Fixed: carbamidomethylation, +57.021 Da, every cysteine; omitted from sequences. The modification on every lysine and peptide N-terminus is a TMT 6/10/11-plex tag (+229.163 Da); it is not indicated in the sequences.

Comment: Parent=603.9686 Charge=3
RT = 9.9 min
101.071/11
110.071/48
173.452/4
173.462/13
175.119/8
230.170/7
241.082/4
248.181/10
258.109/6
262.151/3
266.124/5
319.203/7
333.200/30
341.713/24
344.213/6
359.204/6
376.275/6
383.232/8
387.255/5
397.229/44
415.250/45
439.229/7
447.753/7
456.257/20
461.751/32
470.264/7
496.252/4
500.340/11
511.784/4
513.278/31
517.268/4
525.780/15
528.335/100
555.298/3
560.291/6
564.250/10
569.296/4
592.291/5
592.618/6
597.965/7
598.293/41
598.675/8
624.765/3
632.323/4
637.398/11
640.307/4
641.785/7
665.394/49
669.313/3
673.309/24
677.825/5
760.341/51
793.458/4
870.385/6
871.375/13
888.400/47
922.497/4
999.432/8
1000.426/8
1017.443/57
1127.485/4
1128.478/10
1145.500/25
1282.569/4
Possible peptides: {"NAIHQEQSCGPPSR": 0.99}
Mods: only the fixed ones | Molecular formula: C71[13C]4H121N24[15N]O25S | Calculated mass: 1808.8791 Da | Mass error: +2.7 ppm | Explained intensity: 87% | Measured neutral mass: 1808.884 Da
Peak identities:
b(3)	528.34
y(9)	1017.44
y(7)	760.34
b(4)	665.39
immonium H	110.07
y(8)	888.40
b(2)	415.25
b(5)^2+	397.23
precursor-NH3^3+	598.29
b(6)^2+	461.75
y(5)	513.28
b(4)^2+	333.20
y(10)	1145.50
y(6)	673.31
y(4)	456.26
b(7)^2+	525.78
y(8)-NH3	871.38
immonium Q	101.07
a(3)	500.34
a(4)	637.40
y(10)-NH3	1128.48
y(10)-H2O^2+	564.25
y(1)	175.12
y(9)-H2O	999.43
y(11)^2+	641.79
y(4)-NH3	439.23
tag ion	230.17
precursor-H2O^3+	597.97
y(3)	359.20
b(1)	344.21
b(8)-H2O^2+	560.29
internal-QE	258.11
y(8)-H2O	870.39
b(10)^2+	677.83
a(2)	387.26
internal-HQ	266.12
b(5)	793.46
b(7)-NH3^2+	517.27
y(11)	1282.57
b(8)^2+	569.30
b(6)	922.50
y(5)-NH3	496.25
b(9)-H2O^2+	640.31
y(10)-H2O	1127.49
b(10)-NH3^2+	669.31
y(2)	262.15

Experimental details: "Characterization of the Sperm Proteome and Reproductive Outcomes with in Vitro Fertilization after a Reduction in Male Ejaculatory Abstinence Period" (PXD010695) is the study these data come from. The origin of the sample is Homo sapiens. The sample: material: sperm from semen; clinical group: normal. The peptides come from proteins digested with trypsin. Instrument and fragmentation method: Orbitrap Fusion, HCD.